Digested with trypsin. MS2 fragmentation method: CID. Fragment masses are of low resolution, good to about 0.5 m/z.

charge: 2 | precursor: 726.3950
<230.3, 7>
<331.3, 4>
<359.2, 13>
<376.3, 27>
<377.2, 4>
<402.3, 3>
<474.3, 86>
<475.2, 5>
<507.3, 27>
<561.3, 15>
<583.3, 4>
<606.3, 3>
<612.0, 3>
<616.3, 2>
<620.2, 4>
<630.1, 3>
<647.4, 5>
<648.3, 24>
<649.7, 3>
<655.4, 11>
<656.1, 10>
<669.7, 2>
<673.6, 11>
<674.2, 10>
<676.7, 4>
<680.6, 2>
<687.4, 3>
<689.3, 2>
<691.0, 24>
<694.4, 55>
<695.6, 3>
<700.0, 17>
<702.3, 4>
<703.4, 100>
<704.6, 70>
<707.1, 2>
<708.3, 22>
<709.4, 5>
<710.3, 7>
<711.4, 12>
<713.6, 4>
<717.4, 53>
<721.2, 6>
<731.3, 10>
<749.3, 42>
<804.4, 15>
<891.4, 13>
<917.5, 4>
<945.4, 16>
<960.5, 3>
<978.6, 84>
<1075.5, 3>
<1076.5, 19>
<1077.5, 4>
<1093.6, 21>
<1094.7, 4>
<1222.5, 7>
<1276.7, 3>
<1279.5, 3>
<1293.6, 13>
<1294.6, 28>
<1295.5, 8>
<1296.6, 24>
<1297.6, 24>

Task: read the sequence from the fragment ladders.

The precursor ion (m/z 726.3950, charge 2+) has a neutral mass of 1450.775 Da.

y ladder as read from the C-terminus, with water plus a proton (19.018) as the base:
y1 376.3: +357.3 = K(+229.16)
y2 507.3: +131.0 = M
y3 606.3: +99.0 = V
y4 703.4: +97.1 = P
y5 804.4: +101.0 = T
y6 891.4: +87.0 = S
y7 978.6: +87.2 = S
y8 1093.6: +115.0 = D
Taking the last y ion from MH+ leaves 358.2 = E with the terminal +229.16

b series, read from the N-terminus, starting from a proton (1.007):
b1 359.2: +358.2 = E with the terminal +229.16
b2 474.3: +115.1 = D
b3 561.3: +87.0 = S
b4 648.3: +87.0 = S
b5 749.3: +101.0 = T
b7 945.4: +196.1 = a gap consistent with P + V
b8 1076.5: +131.1 = M
From the last b ion to the whole peptide (MH+ - H2O): 357.3 = K(+229.16)

The matched peptide reads (+229.16)-EDSSTPVMK(+229.16) and has a calculated mass of 1450.774 Da.

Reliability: firm, 99%
Peak assignments: 331.3 -> a1, 359.2 -> b1, 376.3 -> y1, 377.2 -> y1 isotope, 474.3 -> b2, 475.2 -> b2 isotope, 507.3 -> y2, 561.3 -> b3, 606.3 -> y3, 620.2 -> a4, 648.3 -> b4, 703.4 -> y4, 717.4 -> precursor-H2O 2+, 731.3 -> b5-H2O, 749.3 -> b5, 804.4 -> y5, 891.4 -> y6, 917.5 -> a7, 945.4 -> b7, 960.5 -> y7-H2O, 978.6 -> y7, 1075.5 -> y8-H2O, 1076.5 -> b8, 1077.5 -> b8 isotope, 1093.6 -> y8, 1094.7 -> y8 isotope